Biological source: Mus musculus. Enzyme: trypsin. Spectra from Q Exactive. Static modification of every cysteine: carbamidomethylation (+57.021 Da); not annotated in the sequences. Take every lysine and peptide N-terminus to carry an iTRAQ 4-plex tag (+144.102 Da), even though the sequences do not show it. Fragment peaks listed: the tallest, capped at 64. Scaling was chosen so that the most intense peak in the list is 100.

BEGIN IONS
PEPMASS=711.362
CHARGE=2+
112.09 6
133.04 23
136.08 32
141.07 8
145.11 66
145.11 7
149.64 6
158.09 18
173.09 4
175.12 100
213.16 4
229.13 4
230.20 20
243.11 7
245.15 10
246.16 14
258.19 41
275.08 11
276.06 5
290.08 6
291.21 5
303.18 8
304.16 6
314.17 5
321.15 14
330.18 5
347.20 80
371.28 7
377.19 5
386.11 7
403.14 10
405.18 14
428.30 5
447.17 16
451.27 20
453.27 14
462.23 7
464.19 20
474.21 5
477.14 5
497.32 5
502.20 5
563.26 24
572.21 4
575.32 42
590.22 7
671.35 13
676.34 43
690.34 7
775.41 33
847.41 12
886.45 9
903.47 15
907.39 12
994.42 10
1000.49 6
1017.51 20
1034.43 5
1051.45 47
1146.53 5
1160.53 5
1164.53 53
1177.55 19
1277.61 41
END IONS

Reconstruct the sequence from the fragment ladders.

Charge 2+ and m/z 711.362 put the neutral mass of the precursor at 1420.709 Da.

y fragments, read from the C-terminus, starting with one water and one proton (19.018):
y1 175.12: +156.10 = R
y2 246.16: +71.04 = A
y3 347.20: +101.04 = T
y4 462.23: +115.03 = D
y5 575.32: +113.09 = L/I
y6 690.34: +115.02 = tentatively D
y8 907.39: +217.05 = perhaps C(+57.02) + G (order unknown)
y9 994.42: +87.03 = S
y10 1051.45: +57.03 = G
y11 1164.53: +113.08 = L/I
The whole peptide (MH+) lies 257.19 above the last y ion, matching L/I with the terminal +144.10

b series, N-terminal residue first, counted from a proton (1.007):
b1 258.19: +257.18 = L/I with the terminal +144.10
b2 371.28: +113.09 = L/I
b3 428.30: +57.02 = G
b? 847.41: +419.11 = an unread stretch

Combined: LLGS{217.05}{115.02}LDTAR. These steps give only the mass of each gap. I and L are not distinguished.

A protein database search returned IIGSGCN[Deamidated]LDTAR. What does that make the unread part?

GC[Carbamidomethyl] accounts for the 217.05 gap (calc. 217.052).
N[Deamidated] accounts for the 115.02 gap (calc. 115.027).
The whole peptide comes to 1420.710 Da, against 1420.709 measured.

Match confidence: 99%
Explained peaks: 112.09 = R-NH3 immonium; 133.04 = C(cam) immonium; 145.11 = intact tag; 158.09 = y1-NH3; 173.09 = internal-TA; 175.12 = y1; 229.13 = y2-NH3; 230.20 = a1; 246.16 = y2; 258.19 = b1; 276.06 = internal-CN[Deamidated]; 330.18 = y3-NH3; 347.20 = y3; 371.28 = b2; 428.30 = b3; 462.23 = y4; 497.32 = b4-H2O; 575.32 = y5; 690.34 = y6; 847.41 = b7; 907.39 = y8; 994.42 = y9; 1034.43 = y10-NH3; 1051.45 = y10; 1146.53 = y11-H2O; 1164.53 = y11